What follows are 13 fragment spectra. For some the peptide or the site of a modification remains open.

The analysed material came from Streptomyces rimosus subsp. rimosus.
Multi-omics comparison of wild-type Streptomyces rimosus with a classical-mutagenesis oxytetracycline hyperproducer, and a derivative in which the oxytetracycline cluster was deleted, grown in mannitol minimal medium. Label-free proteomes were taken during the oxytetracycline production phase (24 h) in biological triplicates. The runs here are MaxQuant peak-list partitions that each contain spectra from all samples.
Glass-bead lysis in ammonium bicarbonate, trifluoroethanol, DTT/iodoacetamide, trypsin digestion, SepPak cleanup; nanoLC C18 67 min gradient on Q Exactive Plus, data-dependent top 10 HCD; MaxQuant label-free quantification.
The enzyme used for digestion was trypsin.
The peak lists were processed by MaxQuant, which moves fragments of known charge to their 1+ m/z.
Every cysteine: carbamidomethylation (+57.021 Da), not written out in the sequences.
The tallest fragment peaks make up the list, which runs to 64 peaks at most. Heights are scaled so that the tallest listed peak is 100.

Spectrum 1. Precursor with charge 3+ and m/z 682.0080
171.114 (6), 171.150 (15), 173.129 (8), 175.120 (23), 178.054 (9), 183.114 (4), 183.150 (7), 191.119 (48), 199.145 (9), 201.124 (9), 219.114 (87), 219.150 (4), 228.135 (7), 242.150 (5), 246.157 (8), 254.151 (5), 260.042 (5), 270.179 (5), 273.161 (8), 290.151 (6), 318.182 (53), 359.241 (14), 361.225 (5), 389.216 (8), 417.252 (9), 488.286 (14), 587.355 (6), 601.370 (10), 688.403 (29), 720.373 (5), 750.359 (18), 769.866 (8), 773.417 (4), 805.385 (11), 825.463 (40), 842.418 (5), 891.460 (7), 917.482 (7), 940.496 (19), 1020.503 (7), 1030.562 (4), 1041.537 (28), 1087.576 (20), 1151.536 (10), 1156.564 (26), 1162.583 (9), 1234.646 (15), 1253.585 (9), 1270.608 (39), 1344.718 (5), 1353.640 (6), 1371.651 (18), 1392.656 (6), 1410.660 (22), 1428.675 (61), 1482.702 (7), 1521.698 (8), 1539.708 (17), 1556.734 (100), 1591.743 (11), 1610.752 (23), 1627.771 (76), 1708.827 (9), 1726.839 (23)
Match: AFVVAGAGTNDTDHSLELAR (0.99)
Mods: none; Explained intensity: 82%
Fragment assignments: 171.11 internal VA; 171.15 internal VV-CO; 173.13 internal SL-CO; 175.12 y1; 183.11 internal SL-H2O; 191.12 a2; 199.15 internal VV; 201.12 internal SL; 219.11 b2; 228.14 internal VAG; 246.16 y2; 318.18 b3; 359.24 y3; 417.25 b4; 488.29 b5; 601.37 y5; 688.40 y6; 750.36 y14^2; 769.87 b16-H2O^2; 805.39 y16-H2O^2; 825.46 y7; 940.50 y8; 1041.54 y9; 1156.56 y10; 1253.59 y11-NH3; 1270.61 y11; 1353.64 y12-H2O; 1371.65 y12; 1410.66 y13-H2O; 1428.68 y13; 1539.71 b16-NH3; 1556.73 b16; 1610.75 y16-NH3; 1627.77 y16; 1708.83 y17-H2O; 1726.84 y17

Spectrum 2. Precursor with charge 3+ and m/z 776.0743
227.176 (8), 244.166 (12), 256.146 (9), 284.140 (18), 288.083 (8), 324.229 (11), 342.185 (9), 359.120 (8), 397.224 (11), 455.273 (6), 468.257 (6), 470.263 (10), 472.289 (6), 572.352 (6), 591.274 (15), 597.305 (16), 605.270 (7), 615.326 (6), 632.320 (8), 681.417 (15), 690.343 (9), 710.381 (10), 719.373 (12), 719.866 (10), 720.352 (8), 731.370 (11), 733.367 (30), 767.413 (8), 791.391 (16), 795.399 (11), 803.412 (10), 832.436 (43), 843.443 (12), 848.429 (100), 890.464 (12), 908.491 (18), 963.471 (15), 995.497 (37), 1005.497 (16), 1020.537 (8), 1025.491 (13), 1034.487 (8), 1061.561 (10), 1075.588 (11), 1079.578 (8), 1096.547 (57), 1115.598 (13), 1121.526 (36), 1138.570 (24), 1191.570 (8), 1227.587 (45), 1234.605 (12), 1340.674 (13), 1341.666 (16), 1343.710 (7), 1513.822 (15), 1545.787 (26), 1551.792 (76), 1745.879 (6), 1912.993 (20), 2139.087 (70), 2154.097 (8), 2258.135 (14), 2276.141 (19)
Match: LAPWLAEPTLISADPGSHPEPK (0.90)
Mods: none; Explained intensity: 26%
Fragment assignments: 244.17 y2; 397.22 internal PWL; 468.26 b4; 470.26 y4; 597.31 internal PWLAE; 605.27 internal PGSHPE; 733.37 y7-H2O; 848.43 y8; 963.47 y9; 1034.49 y10; 1121.53 y11; 1234.61 y12; 1545.79 y15; 1745.88 y17

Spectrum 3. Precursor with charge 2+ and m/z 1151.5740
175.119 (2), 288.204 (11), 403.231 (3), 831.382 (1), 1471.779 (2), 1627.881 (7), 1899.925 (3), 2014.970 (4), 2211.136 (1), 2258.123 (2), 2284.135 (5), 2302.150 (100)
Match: GVCAATDRPVVASGGVSSLDDLR (0.60) / anything else (0.40)
Fragment assignments: 175.12 y1; 288.20 y2; 403.23 y3; 831.38 b8; 1471.78 y15; 1627.88 y16; 1899.93 b20; 2014.97 b21; 2302.15 prec

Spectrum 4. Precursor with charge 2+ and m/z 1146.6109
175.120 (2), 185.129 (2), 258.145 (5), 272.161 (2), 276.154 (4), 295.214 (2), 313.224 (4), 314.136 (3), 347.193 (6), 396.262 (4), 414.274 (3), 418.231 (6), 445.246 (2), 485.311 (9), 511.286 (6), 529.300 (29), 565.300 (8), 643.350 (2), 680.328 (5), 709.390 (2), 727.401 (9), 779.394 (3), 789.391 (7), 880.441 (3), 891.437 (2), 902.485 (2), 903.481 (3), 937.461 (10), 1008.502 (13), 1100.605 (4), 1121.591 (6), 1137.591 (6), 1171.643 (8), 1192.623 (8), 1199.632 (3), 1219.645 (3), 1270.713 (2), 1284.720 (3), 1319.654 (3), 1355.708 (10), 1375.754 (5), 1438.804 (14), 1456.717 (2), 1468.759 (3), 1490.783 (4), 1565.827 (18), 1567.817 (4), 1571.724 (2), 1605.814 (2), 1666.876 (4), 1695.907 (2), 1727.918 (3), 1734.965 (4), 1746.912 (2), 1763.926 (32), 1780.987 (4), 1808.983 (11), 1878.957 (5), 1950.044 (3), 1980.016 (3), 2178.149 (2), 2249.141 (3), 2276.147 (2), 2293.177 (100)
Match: KALTDPTPLYAIAGTVDFAAEK (0.99)
Mods: none; Explained intensity: 51%
Fragment assignments: 185.13 internal AL; 258.15 y2-H2O; 276.15 y2; 295.21 b3-H2O; 313.22 b3; 314.14 internal TDP; 347.19 y3; 396.26 b4-H2O; 414.27 b4; 418.23 y4; 445.25 internal PLYA; 511.29 b5-H2O; 529.30 b5; 565.30 y5; 643.35 internal PTPLYA; 680.33 y6; 709.39 b7-H2O; 727.40 b7; 779.39 y7; 880.44 y8; 937.46 y9; 1008.50 y10; 1100.61 b10; 1121.59 y11; 1171.64 b11; 1192.62 y12; 1284.72 b12; 1468.76 y14; 1565.83 y15; 1666.88 y16; 1727.92 b17; 1746.91 y17-NH3; 1763.93 y17; 1878.96 y18; 1980.02 y19

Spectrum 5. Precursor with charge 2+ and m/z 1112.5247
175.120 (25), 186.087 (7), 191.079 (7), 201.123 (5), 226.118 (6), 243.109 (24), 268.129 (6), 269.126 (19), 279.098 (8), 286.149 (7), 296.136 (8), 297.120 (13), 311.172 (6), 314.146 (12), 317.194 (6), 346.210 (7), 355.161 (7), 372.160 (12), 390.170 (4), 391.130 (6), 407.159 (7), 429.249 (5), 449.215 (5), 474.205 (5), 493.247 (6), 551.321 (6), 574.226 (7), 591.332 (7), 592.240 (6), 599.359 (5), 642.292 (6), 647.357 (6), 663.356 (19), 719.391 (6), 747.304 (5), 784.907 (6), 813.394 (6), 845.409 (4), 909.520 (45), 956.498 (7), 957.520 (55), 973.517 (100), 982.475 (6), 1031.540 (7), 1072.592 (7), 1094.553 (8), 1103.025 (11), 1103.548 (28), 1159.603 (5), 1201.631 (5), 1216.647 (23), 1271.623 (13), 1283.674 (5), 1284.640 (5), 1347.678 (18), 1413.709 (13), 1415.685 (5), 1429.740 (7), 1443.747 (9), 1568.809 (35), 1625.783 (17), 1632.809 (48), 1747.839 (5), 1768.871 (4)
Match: ANGAYDPSTMGSVPNVGLM[Oxidation]AQK (0.99)
Mods: oxidation on M19; Explained intensity: 56%
Fragment assignments: 186.09 b2; 243.11 b3; 279.10 internal YD; 286.15 a4; 296.14 b4-H2O; 297.12 b4-NH3; 311.17 internal VPN; 314.15 b4; 346.21 y3; 407.16 internal GAYD; 429.25 y4-CH4SO; 474.21 internal PSTMG; 493.25 y4; 574.23 b6-H2O; 592.24 b6; 663.36 y6; 909.52 y9-CH4SO; 956.50 y9-NH3; 973.52 y9; 982.48 y19-H2O^2; 1072.59 y10; 1159.60 y11; 1216.65 y12; 1283.67 y13-CH4SO; 1347.68 y13; 1568.81 y16-CH4SO; 1632.81 y16; 1747.84 y17

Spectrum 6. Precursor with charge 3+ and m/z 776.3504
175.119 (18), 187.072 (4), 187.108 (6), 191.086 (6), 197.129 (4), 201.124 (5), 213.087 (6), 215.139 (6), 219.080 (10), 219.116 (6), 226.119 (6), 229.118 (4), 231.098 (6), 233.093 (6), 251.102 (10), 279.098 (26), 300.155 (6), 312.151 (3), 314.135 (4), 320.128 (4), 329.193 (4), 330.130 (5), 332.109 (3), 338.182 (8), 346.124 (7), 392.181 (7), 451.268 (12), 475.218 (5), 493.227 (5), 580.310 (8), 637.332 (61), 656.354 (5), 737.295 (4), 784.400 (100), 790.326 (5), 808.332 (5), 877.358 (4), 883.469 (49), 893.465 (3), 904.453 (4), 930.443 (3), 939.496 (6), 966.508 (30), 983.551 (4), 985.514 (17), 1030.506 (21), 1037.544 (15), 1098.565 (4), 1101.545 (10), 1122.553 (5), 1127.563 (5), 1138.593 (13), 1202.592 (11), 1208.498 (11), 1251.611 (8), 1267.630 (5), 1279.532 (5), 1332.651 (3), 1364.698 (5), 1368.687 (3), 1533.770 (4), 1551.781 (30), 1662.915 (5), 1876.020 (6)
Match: YDLTEDASTETAM[Oxidation]VFGELYR (0.99)
Mods: oxidation on M13; Explained intensity: 76%
Fragment assignments: 175.12 y1; 187.07 internal DA; 191.09 internal AM[Oxidation]-CO; 197.13 internal LT-H2O; 201.12 internal DL-CO; 213.09 internal TE-H2O; 215.14 internal LT; 219.08 internal AM[Oxidation]; 229.12 internal DL; 231.10 internal TE; 251.10 a2; 279.10 b2; 300.16 internal GEL; 320.13 internal TAM[Oxidation]; 338.18 y2; 346.12 internal TED; 392.18 b3; 451.27 y3; 475.22 b4-H2O; 493.23 b4; 580.31 y4; 637.33 y5; 737.30 b6; 784.40 y6; 790.33 b7-H2O; 808.33 b7; 877.36 b8-H2O; 883.47 y7; 966.51 y8-CH4SO; 1030.51 y8; 1037.54 y9-CH4SO; 1101.55 y9; 1138.59 y10-CH4SO; 1202.59 y10; 1208.50 b11-H2O; 1267.63 y11-CH4SO; 1279.53 b12-H2O; 1368.69 y12-CH4SO

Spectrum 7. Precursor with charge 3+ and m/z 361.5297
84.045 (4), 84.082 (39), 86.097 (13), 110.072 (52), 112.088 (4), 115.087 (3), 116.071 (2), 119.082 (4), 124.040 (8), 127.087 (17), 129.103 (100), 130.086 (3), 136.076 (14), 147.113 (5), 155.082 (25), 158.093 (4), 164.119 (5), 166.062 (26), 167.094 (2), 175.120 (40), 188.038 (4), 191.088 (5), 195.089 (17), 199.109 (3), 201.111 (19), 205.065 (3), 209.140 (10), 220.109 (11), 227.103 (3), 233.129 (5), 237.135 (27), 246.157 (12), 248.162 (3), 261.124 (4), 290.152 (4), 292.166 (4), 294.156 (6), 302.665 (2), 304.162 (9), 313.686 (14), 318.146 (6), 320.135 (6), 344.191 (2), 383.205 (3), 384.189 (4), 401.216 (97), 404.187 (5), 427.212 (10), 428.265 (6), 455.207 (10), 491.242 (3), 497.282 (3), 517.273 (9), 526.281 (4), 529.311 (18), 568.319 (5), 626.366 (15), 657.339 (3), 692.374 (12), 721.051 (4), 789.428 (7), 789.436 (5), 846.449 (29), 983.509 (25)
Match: VHGPYKPER (0.99)
Mods: none; Explained intensity: 63%
Fragment assignments: 84.05 E-H2O immonium; 84.08 K-NH3 immonium; 110.07 H immonium; 112.09 R-NH3 immonium; 127.09 internal GP-CO; 136.08 Y immonium; 155.08 internal GP; 158.09 y1-NH3; 167.09 internal HG-CO; 175.12 y1; 195.09 internal HG; 199.11 internal PE-CO; 201.11 y3^2; 209.14 a2; 227.10 internal PE; 233.13 internal PY-CO; 237.14 b2; 261.12 internal PY; 292.17 internal YK; 294.16 b3; 304.16 y2; 318.15 internal GPY; 383.21 y3-H2O; 384.19 y3-NH3; 401.22 y3; 455.21 internal HGPY; 529.31 y4; 692.37 y5; 789.43 y6; 846.45 y7; 983.51 y8

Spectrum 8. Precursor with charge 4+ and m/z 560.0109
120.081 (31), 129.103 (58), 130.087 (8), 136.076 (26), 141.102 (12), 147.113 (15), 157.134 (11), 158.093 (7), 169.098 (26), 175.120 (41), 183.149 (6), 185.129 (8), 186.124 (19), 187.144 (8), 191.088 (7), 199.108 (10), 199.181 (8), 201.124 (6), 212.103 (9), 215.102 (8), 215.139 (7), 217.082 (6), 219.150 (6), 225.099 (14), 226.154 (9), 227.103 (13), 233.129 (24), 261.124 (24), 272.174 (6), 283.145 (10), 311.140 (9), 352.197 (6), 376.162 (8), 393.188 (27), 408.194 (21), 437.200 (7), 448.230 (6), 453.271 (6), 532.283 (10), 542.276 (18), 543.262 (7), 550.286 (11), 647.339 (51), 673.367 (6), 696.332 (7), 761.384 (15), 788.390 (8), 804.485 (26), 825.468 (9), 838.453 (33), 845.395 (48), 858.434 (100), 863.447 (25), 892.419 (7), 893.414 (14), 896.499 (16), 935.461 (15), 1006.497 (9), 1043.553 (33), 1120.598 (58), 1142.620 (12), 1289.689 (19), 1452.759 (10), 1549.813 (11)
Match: ITFGHCAPEEHLPAGVECGR (0.60) / anything else (0.40)
Fragment assignments: 120.08 F immonium; 158.09 y1-NH3; 175.12 y1; 187.14 a2; 215.14 b2; 845.40 y8

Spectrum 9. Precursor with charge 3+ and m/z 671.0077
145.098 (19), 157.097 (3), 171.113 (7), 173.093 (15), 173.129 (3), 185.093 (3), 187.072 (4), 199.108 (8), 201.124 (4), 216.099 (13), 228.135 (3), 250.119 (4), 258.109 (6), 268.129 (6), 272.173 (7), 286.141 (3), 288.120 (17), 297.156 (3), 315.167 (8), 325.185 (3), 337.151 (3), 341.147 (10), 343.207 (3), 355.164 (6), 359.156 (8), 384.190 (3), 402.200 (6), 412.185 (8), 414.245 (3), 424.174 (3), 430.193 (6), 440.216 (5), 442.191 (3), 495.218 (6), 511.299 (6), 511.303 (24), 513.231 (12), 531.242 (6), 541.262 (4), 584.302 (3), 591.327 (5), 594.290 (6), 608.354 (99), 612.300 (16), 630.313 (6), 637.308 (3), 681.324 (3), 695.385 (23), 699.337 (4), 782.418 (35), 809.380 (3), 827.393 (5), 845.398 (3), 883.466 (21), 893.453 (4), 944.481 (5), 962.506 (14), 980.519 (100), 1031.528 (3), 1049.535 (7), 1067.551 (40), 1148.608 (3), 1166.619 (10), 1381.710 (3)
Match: TADAATVSQVSPTSSPPAAPR (0.99)
Mods: none; Explained intensity: 86%
Fragment assignments: 145.10 a2; 157.10 internal SP-CO; 171.11 internal PT-CO; 173.09 b2; 173.13 internal TV-CO; 185.09 internal SP; 187.07 internal AD; 199.11 internal PT; 201.12 internal TV; 216.10 internal SQ; 228.14 internal QV; 258.11 internal ADA; 268.13 internal SPT-H2O; 272.17 y2; 286.14 internal SPT; 288.12 b3; 297.16 internal VSQ-H2O; 315.17 internal VSQ; 341.15 b4-H2O; 343.21 y3; 359.16 b4; 402.20 a5; 412.19 b5-H2O; 414.25 y4; 430.19 b5; 511.30 y5; 513.23 b6-H2O; 531.24 b6; 591.33 y6-NH3; 608.35 y6; 612.30 b7-H2O; 630.31 b7; 695.39 y7; 699.34 b8-H2O; 782.42 y8; 827.39 b9-H2O; 845.40 b9; 883.47 y9; 962.51 y10-H2O; 980.52 y10; 1049.54 y11-H2O; 1067.55 y11; 1148.61 y12-H2O; 1166.62 y12; 1381.71 y14

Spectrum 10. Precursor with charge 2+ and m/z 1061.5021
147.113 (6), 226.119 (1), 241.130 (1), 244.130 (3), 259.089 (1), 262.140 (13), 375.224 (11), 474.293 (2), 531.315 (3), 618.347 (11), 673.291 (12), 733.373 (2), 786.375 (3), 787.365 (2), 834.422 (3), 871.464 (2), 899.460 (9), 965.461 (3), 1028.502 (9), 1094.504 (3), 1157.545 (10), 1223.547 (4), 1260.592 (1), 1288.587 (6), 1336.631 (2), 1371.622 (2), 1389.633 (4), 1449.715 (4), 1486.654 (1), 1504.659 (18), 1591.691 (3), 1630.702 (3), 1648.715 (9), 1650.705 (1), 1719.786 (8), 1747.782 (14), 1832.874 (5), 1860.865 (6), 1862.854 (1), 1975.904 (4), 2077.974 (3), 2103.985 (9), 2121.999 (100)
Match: TREGNDLIEEMTDSGVIDK (0.99)
Mods: none; Explained intensity: 94%
Fragment assignments: 147.11 y1; 241.13 b2-NH3; 244.13 y2-H2O; 262.14 y2; 375.22 y3; 474.29 y4; 531.32 y5; 618.35 y6; 673.29 b6; 733.37 y7; 786.38 b7; 834.42 y8; 871.46 a8; 899.46 b8; 965.46 y9; 1028.50 b9; 1094.50 y10; 1157.55 b10; 1223.55 y11; 1260.59 a11; 1288.59 b11; 1336.63 y12; 1371.62 b12-H2O; 1389.63 b12; 1449.72 y13; 1486.65 b13-H2O; 1504.66 b13; 1591.69 b14; 1630.70 b15-H2O; 1648.72 b15; 1719.79 a16; 1747.78 b16; 1832.87 a17; 1860.87 b17; 1975.90 b18; 2122.00 prec

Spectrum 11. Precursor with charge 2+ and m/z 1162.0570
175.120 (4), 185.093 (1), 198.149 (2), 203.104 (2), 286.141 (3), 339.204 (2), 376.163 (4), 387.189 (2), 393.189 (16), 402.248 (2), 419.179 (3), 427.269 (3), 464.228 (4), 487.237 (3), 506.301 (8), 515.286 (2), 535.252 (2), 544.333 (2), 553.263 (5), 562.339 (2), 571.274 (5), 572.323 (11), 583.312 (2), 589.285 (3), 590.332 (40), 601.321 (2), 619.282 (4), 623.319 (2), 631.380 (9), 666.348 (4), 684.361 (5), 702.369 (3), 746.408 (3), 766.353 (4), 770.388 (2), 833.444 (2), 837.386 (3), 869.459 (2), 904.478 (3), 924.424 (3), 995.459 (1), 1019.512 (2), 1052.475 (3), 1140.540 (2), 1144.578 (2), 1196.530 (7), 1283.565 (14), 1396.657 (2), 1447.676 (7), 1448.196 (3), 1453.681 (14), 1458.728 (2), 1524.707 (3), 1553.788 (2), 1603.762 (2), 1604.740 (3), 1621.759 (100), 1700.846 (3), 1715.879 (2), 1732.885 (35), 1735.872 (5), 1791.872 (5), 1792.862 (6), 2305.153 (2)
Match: TTTDLGLPAGLSGSGASAFGGGSADR (0.99)
Mods: none; Explained intensity: 51%
Fragment assignments: 175.12 y1; 185.09 b2-H2O; 203.10 b2; 286.14 b3-H2O; 339.20 internal GLPA; 387.19 internal TDLG; 419.18 b4; 571.27 b6-H2O; 589.29 b6; 619.28 y7; 684.36 b7-H2O; 702.37 b7; 766.35 y8; 837.39 y9; 924.42 y10; 995.46 y11; 1052.48 y12; 1196.53 y14; 1283.57 y15; 1396.66 y16; 1453.68 y17; 1524.71 y18; 1603.76 y19-H2O; 1604.74 y19-NH3; 1621.76 y19; 1791.87 y21; 1792.86 y21+i

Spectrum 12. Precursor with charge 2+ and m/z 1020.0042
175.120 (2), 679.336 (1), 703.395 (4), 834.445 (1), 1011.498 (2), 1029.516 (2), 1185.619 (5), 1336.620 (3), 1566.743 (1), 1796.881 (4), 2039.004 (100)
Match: LEAAAPEGDRPGGDACAILR (0.90)
Mods: only the fixed ones; Explained intensity: 99%
Fragment assignments: 175.12 y1; 679.34 y13^2; 703.40 y6; 1011.50 prec-NH3^2; 1029.52 y10; 1185.62 y11; 1336.62 b14; 1566.74 y15-NH3; 1796.88 y18; 2039.00 prec

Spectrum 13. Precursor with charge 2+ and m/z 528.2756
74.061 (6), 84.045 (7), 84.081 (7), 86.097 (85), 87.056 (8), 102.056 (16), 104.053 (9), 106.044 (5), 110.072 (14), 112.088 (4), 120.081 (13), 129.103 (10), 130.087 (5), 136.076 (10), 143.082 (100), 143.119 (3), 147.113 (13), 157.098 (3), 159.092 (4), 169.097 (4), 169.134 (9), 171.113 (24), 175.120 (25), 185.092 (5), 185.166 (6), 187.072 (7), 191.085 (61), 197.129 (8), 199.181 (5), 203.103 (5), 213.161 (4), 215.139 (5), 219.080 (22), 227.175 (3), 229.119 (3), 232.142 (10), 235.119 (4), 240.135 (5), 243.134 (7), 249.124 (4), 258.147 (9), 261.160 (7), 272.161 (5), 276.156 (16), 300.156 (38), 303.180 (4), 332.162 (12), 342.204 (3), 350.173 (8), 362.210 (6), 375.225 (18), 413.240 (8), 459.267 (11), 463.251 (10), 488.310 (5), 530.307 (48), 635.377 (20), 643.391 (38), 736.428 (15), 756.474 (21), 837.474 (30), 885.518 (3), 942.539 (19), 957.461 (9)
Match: SMTTFLVEK (0.99)
Mods: none; Explained intensity: 43%
Fragment assignments: 74.06 T immonium; 84.05 E-H2O immonium; 84.08 K-NH3 immonium; 86.10 L/I immonium; 102.06 E immonium; 104.05 M immonium; 120.08 F immonium; 129.10 y1-H2O; 130.09 y1-NH3; 147.11 y1; 191.09 a2; 219.08 b2; 258.15 y2-H2O; 276.16 y2; 332.16 internal TTF-H2O; 342.20 internal LVE; 350.17 internal TTF; 362.21 internal TFL; 375.23 y3; 488.31 y4; 635.38 y5; 736.43 y6; 837.47 y7